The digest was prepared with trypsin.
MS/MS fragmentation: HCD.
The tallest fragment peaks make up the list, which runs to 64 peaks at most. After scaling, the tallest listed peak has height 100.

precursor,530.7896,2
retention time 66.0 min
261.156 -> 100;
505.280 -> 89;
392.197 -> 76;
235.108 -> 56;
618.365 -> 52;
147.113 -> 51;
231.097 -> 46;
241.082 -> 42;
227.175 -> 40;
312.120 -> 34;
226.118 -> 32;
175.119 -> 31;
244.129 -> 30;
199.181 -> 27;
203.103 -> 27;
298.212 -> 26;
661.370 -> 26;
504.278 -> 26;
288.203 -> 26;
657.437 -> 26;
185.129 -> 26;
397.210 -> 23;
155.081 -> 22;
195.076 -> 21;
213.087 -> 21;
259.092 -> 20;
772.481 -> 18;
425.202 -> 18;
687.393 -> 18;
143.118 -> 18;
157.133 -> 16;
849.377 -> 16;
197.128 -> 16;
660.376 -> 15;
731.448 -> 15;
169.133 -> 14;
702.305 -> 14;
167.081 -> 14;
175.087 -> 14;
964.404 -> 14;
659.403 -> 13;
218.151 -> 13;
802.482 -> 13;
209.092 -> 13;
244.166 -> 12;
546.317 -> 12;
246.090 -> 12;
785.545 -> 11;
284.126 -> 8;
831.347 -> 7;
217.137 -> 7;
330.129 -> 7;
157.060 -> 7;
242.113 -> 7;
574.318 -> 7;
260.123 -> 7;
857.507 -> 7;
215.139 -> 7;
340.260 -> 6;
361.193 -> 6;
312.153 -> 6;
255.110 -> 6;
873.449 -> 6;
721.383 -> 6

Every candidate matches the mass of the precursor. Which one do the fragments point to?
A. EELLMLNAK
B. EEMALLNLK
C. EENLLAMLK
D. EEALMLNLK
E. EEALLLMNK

EEALLLMNK, choice E. Counting the matched b and y ions gives 4 for A, 4 for B, 3 for C, 7 for D and 9 for E.

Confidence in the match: high
Interpreted peaks: 261.156 = y2+ | 505.280 = y4+ | 392.197 = y3+ | 618.365 = y5+ | 147.113 = y1+ | 231.097 = a2+ | 241.082 = b2-H2O+ | 227.175 = int LL | 312.120 = b3-H2O+ | 244.129 = y2-NH3+ | 199.181 = int LL-CO | 298.212 = int ALL | 185.129 = int AL | 259.092 = b2+ | 425.202 = b4-H2O+ | 157.133 = int AL-CO | 731.448 = y6+ | 802.482 = y7+ | 246.090 = int MN | 330.129 = b3+ | 340.260 = int LLL